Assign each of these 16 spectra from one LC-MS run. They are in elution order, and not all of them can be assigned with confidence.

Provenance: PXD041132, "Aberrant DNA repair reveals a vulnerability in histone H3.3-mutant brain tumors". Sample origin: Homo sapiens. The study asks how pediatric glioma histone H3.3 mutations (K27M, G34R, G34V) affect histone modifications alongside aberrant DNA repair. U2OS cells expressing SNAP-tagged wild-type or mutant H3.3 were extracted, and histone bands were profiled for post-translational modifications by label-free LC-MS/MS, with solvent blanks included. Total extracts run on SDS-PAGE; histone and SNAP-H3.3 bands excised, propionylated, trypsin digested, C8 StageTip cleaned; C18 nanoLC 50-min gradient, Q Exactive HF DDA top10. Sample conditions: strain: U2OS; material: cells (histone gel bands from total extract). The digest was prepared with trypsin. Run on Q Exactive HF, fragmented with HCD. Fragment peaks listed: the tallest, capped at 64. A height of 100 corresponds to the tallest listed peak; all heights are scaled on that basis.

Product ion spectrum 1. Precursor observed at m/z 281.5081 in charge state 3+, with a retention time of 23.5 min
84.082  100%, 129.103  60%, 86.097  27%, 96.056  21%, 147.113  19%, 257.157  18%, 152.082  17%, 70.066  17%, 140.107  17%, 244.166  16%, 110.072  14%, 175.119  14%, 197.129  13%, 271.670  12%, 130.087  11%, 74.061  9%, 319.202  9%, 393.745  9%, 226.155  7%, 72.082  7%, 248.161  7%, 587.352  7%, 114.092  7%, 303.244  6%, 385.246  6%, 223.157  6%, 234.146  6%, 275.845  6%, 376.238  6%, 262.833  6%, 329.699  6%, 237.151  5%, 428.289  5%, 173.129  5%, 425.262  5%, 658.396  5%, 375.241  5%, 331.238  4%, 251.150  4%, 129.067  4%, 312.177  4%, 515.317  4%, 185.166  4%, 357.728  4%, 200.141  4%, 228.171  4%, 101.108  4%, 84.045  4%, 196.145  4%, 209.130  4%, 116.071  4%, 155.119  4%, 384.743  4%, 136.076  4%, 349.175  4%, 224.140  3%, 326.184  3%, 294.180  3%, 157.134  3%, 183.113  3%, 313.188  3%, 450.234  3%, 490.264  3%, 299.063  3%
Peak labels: 70.066: immonium P | 74.061: y1^2+ | 84.082: immonium K-17 | 101.108: immonium K | 129.103: y1-18 | 130.087: y1-17 | 147.113: y1 | 157.134: a1 | 226.155: y2-18 | 228.171: a2 | 244.166: y2 | 257.157: y5-17^2+ | 294.180: y6^2+ | 313.188: b3 | 329.699: y7^2+ | 587.352: y6 | 658.396: y7
Best match: K(prop)AGGTKPK
Estimated confidence: 0.75
Other contenders: KAGGTK(prop)PK (0.10)
The site of the modification is ambiguous.

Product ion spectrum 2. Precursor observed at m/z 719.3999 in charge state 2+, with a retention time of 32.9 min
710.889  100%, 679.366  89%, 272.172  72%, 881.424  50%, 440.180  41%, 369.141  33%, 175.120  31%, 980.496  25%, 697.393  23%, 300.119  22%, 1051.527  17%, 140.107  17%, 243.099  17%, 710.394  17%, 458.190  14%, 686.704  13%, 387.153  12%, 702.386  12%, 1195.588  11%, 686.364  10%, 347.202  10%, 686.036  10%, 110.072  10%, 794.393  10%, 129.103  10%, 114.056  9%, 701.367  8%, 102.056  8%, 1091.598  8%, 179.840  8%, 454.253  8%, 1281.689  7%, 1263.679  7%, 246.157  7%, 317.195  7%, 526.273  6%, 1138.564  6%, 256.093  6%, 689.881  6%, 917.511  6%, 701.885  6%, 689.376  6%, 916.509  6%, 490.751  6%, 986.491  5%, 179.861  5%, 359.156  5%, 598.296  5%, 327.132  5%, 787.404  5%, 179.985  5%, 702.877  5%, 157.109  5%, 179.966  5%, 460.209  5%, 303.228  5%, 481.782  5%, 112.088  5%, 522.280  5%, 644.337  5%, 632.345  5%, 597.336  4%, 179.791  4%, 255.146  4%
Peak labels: 102.056: immonium E | 110.072: immonium H | 112.088: immonium R-17 | 157.109: y1-18 | 175.120: y1 | 246.157: y2 | 347.202: y3 | 481.782: b8^2+ | 632.345: b11^2+ | 710.394: parent-18^2+ | 710.889: parent-17^2+ | 917.511: y8 | 1091.598: b9 | 1263.679: b11 | 1281.689: y11
Best match: RLNHSVAK(prop)ETAR
Estimated confidence: 0.75

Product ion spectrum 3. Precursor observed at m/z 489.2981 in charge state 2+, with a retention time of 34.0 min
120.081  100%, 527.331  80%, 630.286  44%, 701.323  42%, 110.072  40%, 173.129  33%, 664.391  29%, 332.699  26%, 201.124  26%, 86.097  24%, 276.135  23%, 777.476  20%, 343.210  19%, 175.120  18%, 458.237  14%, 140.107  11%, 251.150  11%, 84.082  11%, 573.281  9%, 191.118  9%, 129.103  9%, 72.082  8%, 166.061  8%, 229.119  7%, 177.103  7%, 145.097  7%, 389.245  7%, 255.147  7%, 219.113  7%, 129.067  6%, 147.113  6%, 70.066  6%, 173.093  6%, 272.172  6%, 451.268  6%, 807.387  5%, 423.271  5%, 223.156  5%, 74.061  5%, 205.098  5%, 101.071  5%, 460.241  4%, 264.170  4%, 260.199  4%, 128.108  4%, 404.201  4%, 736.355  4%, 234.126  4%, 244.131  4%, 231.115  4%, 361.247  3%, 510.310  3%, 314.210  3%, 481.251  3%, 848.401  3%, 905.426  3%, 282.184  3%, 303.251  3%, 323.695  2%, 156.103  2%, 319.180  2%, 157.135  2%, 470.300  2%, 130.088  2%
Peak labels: 70.066: immonium P | 72.082: immonium V | 74.061: a1 | 86.097: immonium L/I | 110.072: immonium H | 173.129: a2 | 175.120: y1 | 201.124: b2 | 223.156: internal-IH-28 | 251.150: internal-IH | 264.170: y4^2+ | 282.184: internal-PK(prop) | 314.210: b3 | 332.699: y5^2+ | 389.245: y6^2+ | 423.271: a4 | 451.268: b4 | 510.310: y4-17 | 527.331: y4 | 664.391: y5 | 777.476: y6
Best match: TVIHPK(prop)AR
Estimated confidence: 0.90

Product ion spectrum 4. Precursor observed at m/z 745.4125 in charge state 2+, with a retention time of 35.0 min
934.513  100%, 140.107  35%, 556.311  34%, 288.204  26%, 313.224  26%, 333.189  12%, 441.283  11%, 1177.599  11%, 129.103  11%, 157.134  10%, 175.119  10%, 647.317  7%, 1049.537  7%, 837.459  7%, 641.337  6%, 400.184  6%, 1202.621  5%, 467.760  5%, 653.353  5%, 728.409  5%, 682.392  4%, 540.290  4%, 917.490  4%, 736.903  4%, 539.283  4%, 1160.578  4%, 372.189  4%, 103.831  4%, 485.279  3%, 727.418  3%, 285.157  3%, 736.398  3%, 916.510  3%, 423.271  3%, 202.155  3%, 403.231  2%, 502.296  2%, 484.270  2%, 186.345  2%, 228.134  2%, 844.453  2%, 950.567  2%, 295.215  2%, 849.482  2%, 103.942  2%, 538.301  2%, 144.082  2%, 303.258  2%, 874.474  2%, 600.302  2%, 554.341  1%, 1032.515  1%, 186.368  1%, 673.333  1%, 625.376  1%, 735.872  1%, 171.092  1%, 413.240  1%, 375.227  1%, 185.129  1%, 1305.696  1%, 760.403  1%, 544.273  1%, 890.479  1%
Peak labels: 157.134: a1 | 175.119: y1 | 185.129: b1 | 288.204: y2 | 295.215: b2-18 | 313.224: b2 | 372.189: internal-KQD | 403.231: y3 | 423.271: b3-18 | 441.283: b3 | 467.760: y8^2+ | 538.301: b4-18 | 539.283: b4-17 | 540.290: y4 | 556.311: b4 | 641.337: y5 | 647.317: internal-PPVTHD | 736.903: parent-17^2+ | 837.459: y7 | 849.482: b7 | 916.510: y8-18 | 917.490: y8-17 | 934.513: y8 | 1032.515: y9-17 | 1049.537: y9 | 1160.578: y10-17 | 1177.599: y10 | 1202.621: b10 | 1305.696: y11
Best match: (prop)-KKQDPPVTHDLR
Estimated confidence: 0.40
Other contenders: K(prop)KQDPPVTHDLR (0.30); KK(prop)QDPPVTHDLR (0.15)
The site of the modification is ambiguous.

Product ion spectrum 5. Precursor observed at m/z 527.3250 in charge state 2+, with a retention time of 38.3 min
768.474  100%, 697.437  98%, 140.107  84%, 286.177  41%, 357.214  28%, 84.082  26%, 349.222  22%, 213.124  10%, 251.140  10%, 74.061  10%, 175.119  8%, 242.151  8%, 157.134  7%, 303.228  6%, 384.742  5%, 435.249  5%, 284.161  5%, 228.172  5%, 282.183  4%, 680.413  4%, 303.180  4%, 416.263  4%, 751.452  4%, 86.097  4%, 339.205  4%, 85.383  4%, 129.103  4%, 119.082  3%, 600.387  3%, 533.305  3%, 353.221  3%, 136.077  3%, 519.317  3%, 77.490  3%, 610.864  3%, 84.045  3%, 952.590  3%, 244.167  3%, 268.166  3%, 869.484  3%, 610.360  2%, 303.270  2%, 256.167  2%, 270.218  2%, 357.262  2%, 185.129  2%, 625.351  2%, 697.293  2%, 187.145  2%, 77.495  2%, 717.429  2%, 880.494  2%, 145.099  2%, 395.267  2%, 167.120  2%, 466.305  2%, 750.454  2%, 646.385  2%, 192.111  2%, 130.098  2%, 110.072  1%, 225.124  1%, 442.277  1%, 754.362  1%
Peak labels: 74.061: a1 | 84.045: immonium Q-17 | 86.097: immonium L/I | 175.119: y1 | 228.172: internal-K(prop)A-28 | 242.151: internal-IQ | 256.167: internal-K(prop)A | 268.166: b2-18 | 282.183: internal-PK(prop) | 286.177: b2 | 303.180: y2 | 339.205: b3-18 | 349.222: y5^2+ | 353.221: internal-K(prop)AP | 357.214: b3 | 384.742: y6^2+ | 395.267: internal-PK(prop)I | 416.263: y3 | 466.305: internal-APK(prop)I | 600.387: y4 | 680.413: y5-17 | 697.437: y5 | 751.452: y6-17 | 768.474: y6 | 952.590: y7
Best match: TK(prop)APK(prop)IQR
Estimated confidence: 0.90

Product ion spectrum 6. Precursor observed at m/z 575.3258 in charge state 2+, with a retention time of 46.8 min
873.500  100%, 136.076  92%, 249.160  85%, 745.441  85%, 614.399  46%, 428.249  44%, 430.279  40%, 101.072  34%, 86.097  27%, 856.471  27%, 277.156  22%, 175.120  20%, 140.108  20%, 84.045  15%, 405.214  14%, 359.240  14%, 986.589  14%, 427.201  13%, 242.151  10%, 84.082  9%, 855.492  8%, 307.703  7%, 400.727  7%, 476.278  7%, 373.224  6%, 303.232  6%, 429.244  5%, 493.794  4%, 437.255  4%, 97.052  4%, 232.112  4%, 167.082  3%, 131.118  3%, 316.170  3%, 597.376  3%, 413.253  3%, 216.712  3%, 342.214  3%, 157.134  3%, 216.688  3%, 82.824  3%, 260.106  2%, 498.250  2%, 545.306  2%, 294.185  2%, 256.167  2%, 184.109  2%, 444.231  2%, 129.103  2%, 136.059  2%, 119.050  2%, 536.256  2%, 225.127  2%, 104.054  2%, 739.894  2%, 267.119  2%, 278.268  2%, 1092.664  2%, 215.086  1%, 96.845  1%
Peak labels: 84.045: immonium Q-17 | 86.097: immonium L/I | 101.072: immonium Q | 104.054: immonium M | 136.076: immonium Y | 175.120: y1 | 232.112: internal-QM-28 | 242.151: internal-LQ | 249.160: a2 | 256.167: internal-K(prop)A | 260.106: internal-QM | 277.156: b2 | 307.703: y4^2+ | 316.170: internal-MK(prop) | 342.214: y2-17 | 359.240: y2 | 373.224: y5^2+ | 405.214: b3 | 413.253: y3-17 | 430.279: y3 | 437.255: y6^2+ | 444.231: internal-QMK(prop) | 493.794: y7^2+ | 536.256: b4 | 597.376: y4-17 | 614.399: y4 | 745.441: y5 | 856.471: y6-17 | 873.500: y6 | 986.589: y7
Best match: YLQMK(prop)AK(prop)R
Estimated confidence: 0.90

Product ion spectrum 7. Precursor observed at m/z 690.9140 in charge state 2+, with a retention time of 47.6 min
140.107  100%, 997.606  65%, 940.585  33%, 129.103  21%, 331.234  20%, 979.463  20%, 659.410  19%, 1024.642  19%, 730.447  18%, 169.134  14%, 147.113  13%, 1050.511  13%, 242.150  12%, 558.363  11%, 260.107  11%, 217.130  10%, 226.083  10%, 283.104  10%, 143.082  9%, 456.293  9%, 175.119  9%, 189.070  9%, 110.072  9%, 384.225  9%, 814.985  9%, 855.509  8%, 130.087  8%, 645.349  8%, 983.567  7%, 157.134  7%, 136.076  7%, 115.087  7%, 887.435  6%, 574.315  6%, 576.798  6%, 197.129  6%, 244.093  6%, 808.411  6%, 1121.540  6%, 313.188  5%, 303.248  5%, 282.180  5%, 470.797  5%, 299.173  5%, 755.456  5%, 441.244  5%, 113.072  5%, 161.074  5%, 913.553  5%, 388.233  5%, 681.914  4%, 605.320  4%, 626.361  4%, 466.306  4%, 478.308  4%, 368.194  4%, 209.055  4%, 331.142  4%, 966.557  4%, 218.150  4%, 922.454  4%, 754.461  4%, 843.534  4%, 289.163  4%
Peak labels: 115.087: a2 | 129.103: y1-18 | 130.087: y1-17 | 143.082: b2 | 147.113: y1 | 282.180: internal-PLA | 299.173: internal-GK(prop)G | 313.188: internal-AGK(prop) | 331.234: y2 | 384.225: b4 | 441.244: b5 | 470.797: y9^2+ | 558.363: y5 | 659.410: y6 | 681.914: parent-18^2+ | 730.447: y7 | 843.534: y8 | 940.585: y9 | 997.606: y10
Best match: AAGK(prop)GPLATGGIK(prop)K
Estimated confidence: 0.90

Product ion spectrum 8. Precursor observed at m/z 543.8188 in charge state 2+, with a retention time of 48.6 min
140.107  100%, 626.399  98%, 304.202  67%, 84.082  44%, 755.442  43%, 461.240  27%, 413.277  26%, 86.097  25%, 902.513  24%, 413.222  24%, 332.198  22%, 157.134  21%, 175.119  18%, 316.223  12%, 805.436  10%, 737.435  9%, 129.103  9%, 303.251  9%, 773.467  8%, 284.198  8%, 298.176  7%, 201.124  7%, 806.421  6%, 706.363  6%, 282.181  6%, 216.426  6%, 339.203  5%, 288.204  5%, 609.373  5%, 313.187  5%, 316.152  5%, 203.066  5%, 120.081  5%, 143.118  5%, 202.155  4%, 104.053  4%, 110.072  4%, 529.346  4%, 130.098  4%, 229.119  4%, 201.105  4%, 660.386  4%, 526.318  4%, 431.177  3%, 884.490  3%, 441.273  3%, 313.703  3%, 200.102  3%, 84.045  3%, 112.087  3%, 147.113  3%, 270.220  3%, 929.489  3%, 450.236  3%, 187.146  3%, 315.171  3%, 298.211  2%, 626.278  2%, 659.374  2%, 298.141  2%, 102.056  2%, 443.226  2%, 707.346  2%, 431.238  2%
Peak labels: 84.045: immonium E-18 | 86.097: immonium L/I | 102.056: immonium E | 112.087: immonium R-17 | 120.081: immonium F | 157.134: a1 | 175.119: y1 | 270.220: internal-K(prop)L-28 | 288.204: y2 | 298.211: internal-K(prop)L | 304.202: a2 | 313.703: y5^2+ | 315.171: b2-17 | 332.198: b2 | 339.203: internal-PGK(prop) | 443.226: b3-18 | 461.240: b3 | 529.346: y4 | 609.373: y5-17 | 626.399: y5 | 737.435: y6-18 | 755.442: y6 | 902.513: y7
Best match: K(prop)FEPGK(prop)LR
Estimated confidence: 0.90

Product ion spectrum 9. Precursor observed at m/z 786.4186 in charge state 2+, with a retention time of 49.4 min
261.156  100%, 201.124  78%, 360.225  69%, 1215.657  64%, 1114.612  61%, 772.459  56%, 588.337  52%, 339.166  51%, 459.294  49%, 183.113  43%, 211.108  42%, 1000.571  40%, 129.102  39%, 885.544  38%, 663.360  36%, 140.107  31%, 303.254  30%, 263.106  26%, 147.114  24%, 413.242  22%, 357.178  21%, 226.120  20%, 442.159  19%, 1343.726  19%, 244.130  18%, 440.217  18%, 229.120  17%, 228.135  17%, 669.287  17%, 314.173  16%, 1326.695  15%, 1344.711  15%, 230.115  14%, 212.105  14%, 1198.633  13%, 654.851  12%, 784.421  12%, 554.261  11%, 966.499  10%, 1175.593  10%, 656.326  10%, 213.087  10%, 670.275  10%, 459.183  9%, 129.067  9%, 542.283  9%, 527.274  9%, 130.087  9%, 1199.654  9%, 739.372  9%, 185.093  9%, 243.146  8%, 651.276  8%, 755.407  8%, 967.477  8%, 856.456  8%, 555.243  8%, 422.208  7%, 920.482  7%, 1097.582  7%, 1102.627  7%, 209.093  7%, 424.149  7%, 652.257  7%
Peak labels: 129.102: y1-18 | 130.087: y1-17 | 147.114: y1 | 201.124: a2 | 211.108: b2-18 | 212.105: internal-QT-18 | 228.135: internal-VQ | 229.120: b2 | 230.115: internal-QT | 243.146: y2-18 | 244.130: y2-17 | 261.156: y2 | 314.173: internal-K(prop)E | 339.166: b3-18 | 357.178: b3 | 360.225: y3 | 413.242: internal-DLK(prop) | 440.217: b4-18 | 459.183: internal-QTND | 459.294: y4 | 542.283: internal-DLK(prop)E | 554.261: b5-18 | 555.243: b5-17 | 588.337: y5 | 663.360: y11-18^2+ | 669.287: b6-18 | 670.275: b6-17 | 772.459: y6 | 885.544: y7 | 966.499: b8-18 | 967.477: b8-17 | 1000.571: y8 | 1097.582: y9-17 | 1114.612: y9 | 1198.633: y10-17 | 1215.657: y10 | 1326.695: y11-17 | 1343.726: y11
Best match: EVQTNDLK(prop)EVVNK
Estimated confidence: 0.90

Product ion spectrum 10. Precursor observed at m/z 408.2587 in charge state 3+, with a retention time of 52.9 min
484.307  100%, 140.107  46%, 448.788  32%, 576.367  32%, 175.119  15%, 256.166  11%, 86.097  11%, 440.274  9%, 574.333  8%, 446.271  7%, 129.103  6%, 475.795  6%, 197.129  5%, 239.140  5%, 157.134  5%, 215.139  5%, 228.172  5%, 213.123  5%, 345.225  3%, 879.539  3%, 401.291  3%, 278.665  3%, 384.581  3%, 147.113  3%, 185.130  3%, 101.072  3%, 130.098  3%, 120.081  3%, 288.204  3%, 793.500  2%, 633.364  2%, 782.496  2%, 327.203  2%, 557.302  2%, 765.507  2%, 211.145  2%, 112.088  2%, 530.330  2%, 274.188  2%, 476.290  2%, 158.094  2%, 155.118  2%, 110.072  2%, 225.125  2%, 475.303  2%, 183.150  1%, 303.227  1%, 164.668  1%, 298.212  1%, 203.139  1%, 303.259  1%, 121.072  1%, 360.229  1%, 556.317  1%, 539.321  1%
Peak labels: 86.097: immonium L/I | 112.088: immonium R-17 | 158.094: y1-17 | 175.119: y1 | 183.150: internal-PL-28 | 211.145: internal-PL | 228.172: a2 | 239.140: b2-17 | 256.166: b2 | 288.204: y2 | 327.203: b3 | 384.581: y9^3+ | 401.291: y3 | 440.274: y7-17^2+ | 448.788: y7^2+ | 475.303: y8-18^2+ | 475.795: y8-17^2+ | 484.307: y8^2+ | 530.330: y4 | 576.367: y9^2+ | 782.496: y6-17 | 879.539: y7-17
Best match: AK(prop)APLRELLR
Estimated confidence: 0.90

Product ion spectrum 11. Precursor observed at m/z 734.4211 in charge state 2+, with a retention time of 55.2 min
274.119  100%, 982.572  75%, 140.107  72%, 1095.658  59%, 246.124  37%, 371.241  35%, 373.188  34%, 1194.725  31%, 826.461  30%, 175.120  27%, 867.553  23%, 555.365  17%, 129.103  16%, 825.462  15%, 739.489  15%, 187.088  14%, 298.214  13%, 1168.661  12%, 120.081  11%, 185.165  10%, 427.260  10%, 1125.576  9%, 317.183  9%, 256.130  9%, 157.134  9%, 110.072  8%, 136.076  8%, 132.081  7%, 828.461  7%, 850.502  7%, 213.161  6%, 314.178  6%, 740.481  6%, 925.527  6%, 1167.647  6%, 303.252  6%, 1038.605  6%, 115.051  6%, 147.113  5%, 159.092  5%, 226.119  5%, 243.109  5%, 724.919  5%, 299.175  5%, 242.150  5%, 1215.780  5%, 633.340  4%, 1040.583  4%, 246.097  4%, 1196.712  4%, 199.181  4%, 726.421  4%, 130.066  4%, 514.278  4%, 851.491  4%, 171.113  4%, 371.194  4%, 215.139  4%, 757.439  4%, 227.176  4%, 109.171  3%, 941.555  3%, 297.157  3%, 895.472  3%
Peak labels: 159.092: immonium W | 175.120: y1 | 185.165: internal-VI-28 | 213.161: internal-VI | 246.124: a2 | 274.119: b2 | 371.241: y3 | 373.188: b3 | 555.365: y4 | 739.489: y5 | 867.553: y6 | 895.472: b7-18 | 982.572: y7 | 1095.658: y8 | 1194.725: y9
Best match: SWVIDQK(prop)K(prop)PVR
Estimated confidence: 0.90

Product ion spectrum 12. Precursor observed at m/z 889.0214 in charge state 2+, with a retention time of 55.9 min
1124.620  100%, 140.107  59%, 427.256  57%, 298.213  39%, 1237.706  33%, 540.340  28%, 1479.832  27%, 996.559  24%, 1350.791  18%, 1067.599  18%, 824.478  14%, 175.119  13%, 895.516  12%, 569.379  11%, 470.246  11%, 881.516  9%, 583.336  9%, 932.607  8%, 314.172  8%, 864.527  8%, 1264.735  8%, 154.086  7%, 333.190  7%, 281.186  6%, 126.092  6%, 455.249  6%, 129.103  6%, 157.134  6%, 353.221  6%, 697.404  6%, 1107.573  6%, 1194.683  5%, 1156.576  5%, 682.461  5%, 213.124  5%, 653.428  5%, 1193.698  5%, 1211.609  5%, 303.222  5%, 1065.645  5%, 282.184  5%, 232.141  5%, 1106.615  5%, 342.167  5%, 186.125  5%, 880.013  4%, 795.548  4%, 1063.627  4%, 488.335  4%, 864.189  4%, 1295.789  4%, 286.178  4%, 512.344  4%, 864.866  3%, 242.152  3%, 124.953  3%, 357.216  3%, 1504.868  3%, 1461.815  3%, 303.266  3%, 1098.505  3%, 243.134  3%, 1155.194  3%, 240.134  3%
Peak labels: 175.119: y1 | 232.141: y2 | 242.152: internal-GK(prop) | 243.134: internal-EL | 281.186: b2-17 | 286.178: internal-K(prop)E-28 | 298.213: b2 | 314.172: internal-K(prop)E | 333.190: y3 | 427.256: b3 | 470.246: y4 | 512.344: a4 | 540.340: b4 | 583.336: y5 | 653.428: b5 | 824.478: y7 | 864.527: b8-18 | 880.013: parent-18^2+ | 895.516: y8 | 996.559: y9 | 1067.599: y10 | 1106.615: y11-18 | 1124.620: y11 | 1237.706: y12 | 1350.791: y13 | 1461.815: y14-18 | 1479.832: y14
Best match: LK(prop)ELIGATAGK(prop)LHTGR
Estimated confidence: 0.90

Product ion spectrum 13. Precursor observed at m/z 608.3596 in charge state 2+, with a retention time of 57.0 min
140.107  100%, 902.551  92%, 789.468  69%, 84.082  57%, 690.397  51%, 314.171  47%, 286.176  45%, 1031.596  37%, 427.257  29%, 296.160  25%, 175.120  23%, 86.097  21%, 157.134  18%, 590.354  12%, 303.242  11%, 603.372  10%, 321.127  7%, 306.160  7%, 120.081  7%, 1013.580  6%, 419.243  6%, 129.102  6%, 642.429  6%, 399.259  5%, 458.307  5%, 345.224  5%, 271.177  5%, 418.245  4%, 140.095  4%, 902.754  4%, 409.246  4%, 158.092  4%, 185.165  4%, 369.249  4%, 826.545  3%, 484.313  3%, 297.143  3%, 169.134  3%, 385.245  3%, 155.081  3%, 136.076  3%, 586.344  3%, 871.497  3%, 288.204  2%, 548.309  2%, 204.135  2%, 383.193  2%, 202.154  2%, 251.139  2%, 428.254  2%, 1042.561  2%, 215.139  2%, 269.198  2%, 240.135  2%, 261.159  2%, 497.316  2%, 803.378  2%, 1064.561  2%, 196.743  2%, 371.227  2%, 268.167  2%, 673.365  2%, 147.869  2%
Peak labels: 86.097: immonium L/I | 157.134: a1 | 158.092: y1-17 | 175.120: y1 | 286.176: a2 | 296.160: b2-18 | 297.143: b2-17 | 306.160: y2 | 314.171: b2 | 371.227: internal-VSK(prop) | 385.245: internal-SK(prop)L | 399.259: a3 | 409.246: b3-18 | 419.243: y3 | 427.257: b3 | 484.313: internal-IVSK(prop) | 586.344: y4-17 | 603.372: y4 | 690.397: y5 | 789.468: y6 | 902.551: y7 | 1013.580: y8-18 | 1031.596: y8
Best match: K(prop)EIVSK(prop)LMR
Estimated confidence: 0.80
Other contenders: (prop)-KEIVSK(prop)LMR (0.10)
The site of the modification is ambiguous.

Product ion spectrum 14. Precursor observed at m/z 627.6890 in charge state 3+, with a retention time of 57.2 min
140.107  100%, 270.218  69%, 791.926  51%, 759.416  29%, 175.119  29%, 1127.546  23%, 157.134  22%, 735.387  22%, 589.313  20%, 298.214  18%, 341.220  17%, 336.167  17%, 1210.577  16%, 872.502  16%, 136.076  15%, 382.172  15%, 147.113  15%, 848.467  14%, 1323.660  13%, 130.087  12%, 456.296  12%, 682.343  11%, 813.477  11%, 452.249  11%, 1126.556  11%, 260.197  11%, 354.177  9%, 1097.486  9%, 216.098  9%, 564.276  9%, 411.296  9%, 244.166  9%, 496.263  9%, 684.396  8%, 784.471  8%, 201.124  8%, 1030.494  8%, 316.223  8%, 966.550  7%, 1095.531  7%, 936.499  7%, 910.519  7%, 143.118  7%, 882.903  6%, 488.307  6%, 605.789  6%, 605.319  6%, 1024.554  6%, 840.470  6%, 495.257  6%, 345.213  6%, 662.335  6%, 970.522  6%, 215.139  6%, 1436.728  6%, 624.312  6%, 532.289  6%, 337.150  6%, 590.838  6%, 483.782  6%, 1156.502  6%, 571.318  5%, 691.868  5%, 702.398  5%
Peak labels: 130.087: y1-17 | 147.113: y1 | 157.134: a1 | 260.197: y2 | 270.218: a2 | 298.214: b2 | 411.296: b3 | 488.307: y4 | 590.838: y10^2+ | 691.868: y12^2+ | 735.387: y13^2+ | 791.926: y14^2+ | 813.477: y7 | 848.467: y15^2+ | 910.519: y8 | 970.522: b8
Best match: K(prop)LLSSDRNPPIDDLIK selected as M+1
Estimated confidence: 0.70

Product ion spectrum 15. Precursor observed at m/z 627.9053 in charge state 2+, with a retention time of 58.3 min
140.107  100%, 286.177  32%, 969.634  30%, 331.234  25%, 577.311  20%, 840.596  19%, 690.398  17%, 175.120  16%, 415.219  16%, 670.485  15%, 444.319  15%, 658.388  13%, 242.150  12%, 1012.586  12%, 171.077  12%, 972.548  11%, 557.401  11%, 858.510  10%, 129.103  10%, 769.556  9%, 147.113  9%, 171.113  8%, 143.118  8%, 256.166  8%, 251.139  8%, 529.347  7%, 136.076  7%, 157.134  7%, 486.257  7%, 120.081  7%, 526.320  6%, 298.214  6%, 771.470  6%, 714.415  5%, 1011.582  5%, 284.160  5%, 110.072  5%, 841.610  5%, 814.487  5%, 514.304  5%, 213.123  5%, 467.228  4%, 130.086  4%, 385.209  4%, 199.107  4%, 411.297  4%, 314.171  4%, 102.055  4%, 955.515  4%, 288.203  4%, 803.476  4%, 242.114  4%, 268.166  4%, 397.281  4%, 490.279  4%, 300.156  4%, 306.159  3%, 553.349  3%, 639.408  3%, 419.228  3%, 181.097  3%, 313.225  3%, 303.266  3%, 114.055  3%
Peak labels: 102.055: immonium E | 129.103: y1-18 | 130.086: y1-17 | 147.113: y1 | 268.166: b2-18 | 284.160: b5-18^2+ | 286.177: b2 | 300.156: internal-EAV | 313.225: y2-18 | 331.234: y2 | 385.209: internal-K(prop)EA | 397.281: internal-AVLL | 411.297: internal-LLK(prop) | 415.219: b3 | 444.319: y3 | 486.257: b4 | 557.401: y4 | 670.485: y5 | 769.556: y6 | 840.596: y7 | 969.634: y8
Best match: TK(prop)EAVLLLK(prop)K
Estimated confidence: 0.90

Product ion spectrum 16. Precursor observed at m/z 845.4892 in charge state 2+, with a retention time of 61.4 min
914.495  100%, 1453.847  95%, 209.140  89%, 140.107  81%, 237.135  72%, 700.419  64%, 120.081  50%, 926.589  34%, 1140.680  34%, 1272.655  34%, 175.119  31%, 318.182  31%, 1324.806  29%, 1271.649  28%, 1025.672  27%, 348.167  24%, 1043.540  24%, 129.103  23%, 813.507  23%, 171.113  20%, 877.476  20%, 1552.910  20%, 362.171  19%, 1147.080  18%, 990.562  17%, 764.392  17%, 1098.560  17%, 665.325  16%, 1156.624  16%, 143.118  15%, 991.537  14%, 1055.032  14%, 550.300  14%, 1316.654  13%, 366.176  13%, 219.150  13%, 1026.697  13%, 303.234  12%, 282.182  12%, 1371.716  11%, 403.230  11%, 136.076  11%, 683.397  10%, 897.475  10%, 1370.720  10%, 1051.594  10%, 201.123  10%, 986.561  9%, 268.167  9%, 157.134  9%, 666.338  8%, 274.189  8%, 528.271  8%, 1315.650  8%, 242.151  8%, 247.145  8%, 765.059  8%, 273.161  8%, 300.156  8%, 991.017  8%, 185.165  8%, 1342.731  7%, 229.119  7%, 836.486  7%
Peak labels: 175.119: y1 | 201.123: internal-VE-28 | 209.140: a2 | 229.119: internal-VE | 237.135: b2 | 282.182: internal-PK(prop) | 300.156: internal-K(prop)D | 348.167: b3-18 | 366.176: b3 | 550.300: b4 | 665.325: b5 | 683.397: y5-17 | 700.419: y5 | 764.392: b6 | 813.507: y6 | 836.486: parent-18^2+ | 877.476: b7 | 926.589: y7 | 990.562: b8 | 1140.680: y9 | 1324.806: y10 | 1453.847: y11 | 1552.910: y12
Best match: HVEK(prop)DVLIPK(prop)IMR
Estimated confidence: 0.90